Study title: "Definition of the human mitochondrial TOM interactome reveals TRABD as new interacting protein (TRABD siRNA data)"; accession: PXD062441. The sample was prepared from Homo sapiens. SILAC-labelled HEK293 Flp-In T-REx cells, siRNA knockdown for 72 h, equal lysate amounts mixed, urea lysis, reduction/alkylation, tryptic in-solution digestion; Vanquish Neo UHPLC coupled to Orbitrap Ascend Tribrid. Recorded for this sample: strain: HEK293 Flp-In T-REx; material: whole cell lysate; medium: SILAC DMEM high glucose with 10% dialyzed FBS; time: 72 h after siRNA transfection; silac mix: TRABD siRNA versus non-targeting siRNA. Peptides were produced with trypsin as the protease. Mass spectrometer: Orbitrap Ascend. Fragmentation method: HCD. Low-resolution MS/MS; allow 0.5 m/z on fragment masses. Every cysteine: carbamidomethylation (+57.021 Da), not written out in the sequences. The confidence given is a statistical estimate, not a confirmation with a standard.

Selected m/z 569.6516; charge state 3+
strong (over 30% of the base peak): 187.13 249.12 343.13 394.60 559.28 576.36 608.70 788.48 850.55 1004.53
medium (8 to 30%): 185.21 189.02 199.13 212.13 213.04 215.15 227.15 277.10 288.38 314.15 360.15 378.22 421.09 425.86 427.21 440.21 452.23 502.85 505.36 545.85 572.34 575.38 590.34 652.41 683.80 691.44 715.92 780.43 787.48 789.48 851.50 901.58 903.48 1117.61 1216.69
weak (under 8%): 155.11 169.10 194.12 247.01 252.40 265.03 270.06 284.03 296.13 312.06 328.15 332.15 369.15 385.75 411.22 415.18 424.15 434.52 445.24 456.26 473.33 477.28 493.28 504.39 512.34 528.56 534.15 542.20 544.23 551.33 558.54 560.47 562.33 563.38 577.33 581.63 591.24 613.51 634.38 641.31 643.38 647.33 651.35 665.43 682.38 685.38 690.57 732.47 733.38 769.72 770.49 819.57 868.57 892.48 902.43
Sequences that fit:
1. LYTLVLTDPDAPSR[Label:13C(6)15N(4)]K[Label:13C(6)15N(2)]: 99%
Calculated mass: 1705.9370 Da | Share of listed intensity explained: 48% | Bonds covered: 11 of 14 | From protein: Phosphatidylethanolamine-binding protein 1 (PEBP1, P30086) | Location: 63-77 | Residues the ladder does not order: L1-Y2, P12-R14
Annotated peaks:
788.48: y(7)
394.60: y(7)^2
249.12: a(2)
576.36: y(5)
559.28: y(10)^2
1004.53: y(9)
608.70: y(11)^2
505.36: y(4)
1117.61: y(10)
715.92: y(13)^2
360.15: b(3)-H2O
277.10: b(2)
691.44: y(6)
903.48: y(8)
572.34: b(5)-H2O
378.22: b(3)
590.34: b(5)
502.85: y(9)^2
1216.69: y(11)
789.48: y(7) isotope
452.23: y(8)^2
665.43: y(12)^2
473.33: b(4)-H2O
770.49: y(7)-H2O
577.33: y(5) isotope
155.11: y(1)
591.24: b(5) isotope